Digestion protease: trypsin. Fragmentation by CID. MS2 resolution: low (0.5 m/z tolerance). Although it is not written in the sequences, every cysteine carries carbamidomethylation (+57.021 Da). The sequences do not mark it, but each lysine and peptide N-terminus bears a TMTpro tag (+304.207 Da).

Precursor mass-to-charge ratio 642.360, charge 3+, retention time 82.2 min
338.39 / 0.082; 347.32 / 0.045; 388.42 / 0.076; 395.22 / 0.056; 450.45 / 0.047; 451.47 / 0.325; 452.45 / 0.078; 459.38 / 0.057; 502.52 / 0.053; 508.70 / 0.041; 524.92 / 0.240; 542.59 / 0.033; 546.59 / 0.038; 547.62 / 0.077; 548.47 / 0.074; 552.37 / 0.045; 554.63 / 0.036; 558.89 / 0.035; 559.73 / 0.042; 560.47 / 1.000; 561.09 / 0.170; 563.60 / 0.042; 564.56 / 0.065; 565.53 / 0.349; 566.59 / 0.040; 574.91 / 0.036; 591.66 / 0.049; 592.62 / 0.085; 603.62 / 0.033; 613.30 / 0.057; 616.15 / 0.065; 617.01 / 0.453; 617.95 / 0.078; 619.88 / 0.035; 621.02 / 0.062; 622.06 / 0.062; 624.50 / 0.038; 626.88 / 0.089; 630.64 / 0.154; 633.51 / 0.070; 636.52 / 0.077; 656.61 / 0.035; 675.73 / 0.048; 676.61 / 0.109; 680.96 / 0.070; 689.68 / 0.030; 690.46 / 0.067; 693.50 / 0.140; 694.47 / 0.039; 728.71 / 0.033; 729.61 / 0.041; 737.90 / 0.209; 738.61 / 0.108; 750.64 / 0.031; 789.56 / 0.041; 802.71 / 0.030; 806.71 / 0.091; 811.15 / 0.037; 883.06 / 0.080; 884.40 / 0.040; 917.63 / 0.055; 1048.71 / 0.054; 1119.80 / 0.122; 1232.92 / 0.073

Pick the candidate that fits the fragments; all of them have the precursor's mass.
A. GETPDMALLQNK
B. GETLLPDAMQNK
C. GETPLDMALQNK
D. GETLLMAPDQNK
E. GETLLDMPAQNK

It's C: GETPLDMALQNK. Number of matched b and y ions: 10 for A, 7 for B, 12 for C, 7 for D and 7 for E.

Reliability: very high
Fragment matches:
451.47,y1
452.45,y1+i
524.92,b7(2+)
560.47,b8(2+)
564.56,a3
565.53,y2
566.59,y2+i
592.62,b3
617.01,b9(2+)
676.61,y3-NH3
689.68,b4
693.50,y3
694.47,y3+i
737.90,b11(2+)
802.71,b5
806.71,y4
917.63,b6
1048.71,b7
1119.80,b8
1232.92,b9